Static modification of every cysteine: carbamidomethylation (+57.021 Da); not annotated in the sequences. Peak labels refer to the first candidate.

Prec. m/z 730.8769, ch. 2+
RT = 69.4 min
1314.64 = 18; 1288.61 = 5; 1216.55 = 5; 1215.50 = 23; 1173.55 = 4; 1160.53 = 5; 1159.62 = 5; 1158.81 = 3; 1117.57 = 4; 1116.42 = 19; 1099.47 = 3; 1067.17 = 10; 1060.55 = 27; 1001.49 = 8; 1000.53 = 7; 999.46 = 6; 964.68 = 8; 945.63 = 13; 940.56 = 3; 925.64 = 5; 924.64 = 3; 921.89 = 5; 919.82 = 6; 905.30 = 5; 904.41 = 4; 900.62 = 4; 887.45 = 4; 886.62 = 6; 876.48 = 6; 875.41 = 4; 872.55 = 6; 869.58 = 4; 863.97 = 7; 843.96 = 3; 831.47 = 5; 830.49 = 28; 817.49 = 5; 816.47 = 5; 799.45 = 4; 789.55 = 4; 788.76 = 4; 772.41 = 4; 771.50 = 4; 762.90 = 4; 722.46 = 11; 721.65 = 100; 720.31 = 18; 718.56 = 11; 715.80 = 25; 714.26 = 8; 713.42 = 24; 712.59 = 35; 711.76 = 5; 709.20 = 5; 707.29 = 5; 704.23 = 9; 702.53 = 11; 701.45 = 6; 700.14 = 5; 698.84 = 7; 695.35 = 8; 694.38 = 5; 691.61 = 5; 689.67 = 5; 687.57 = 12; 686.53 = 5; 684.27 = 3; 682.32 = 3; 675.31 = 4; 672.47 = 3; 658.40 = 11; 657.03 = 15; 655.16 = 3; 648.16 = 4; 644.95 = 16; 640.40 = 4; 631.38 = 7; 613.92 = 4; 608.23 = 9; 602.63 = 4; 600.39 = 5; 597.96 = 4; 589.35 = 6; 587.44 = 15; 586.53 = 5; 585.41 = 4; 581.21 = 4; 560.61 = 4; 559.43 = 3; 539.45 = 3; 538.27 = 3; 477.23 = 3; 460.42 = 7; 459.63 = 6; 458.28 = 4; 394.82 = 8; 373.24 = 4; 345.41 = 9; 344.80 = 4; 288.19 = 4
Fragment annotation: y3+ +VVK at 345.41; y4+ +D at 460.42; y5+ +E at 589.35; y6+ +L at 702.53; y7+ +K at 830.49; y8+ +D at 945.63; y9+ +D at 1060.55; y10+ +I at 1173.55; y10++ at 587.44; y11+ +D at 1288.61; y11++ at 644.95; y12++ +T at 695.35; b3+ +ATD at 288.19; b6+ +IDD at 631.38; b8+ +KL at 872.55; b9+ +E at 1001.49; b10+ +D at 1116.42; b11+ +V at 1215.50; b11++ at 608.23; b12+ +V at 1314.64; b10-NH3+ at 1099.47; a4+ at 373.24; prec-H2O++ at 721.65; y7+ 13C at 831.47; b10+ 13C at 1117.57; b11+ 13C at 1216.55
Candidate sequences:
- ATDIDDKLEDVVK: firm
Modifications: none
Molecular formula: C62H105N15O25
Monoisotopic mass: 1459.7406 Da
Share of listed intensity explained: 43%
Bond coverage: 12 of 12
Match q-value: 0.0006
Measured neutral mass: 1459.739 Da

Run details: The specimen is from Saccharomyces cerevisiae. Peptides were generated by digestion with trypsin. For these measurements the instrument was LTQ Orbitrap. Low-resolution MS/MS; allow 0.5 m/z on fragment masses.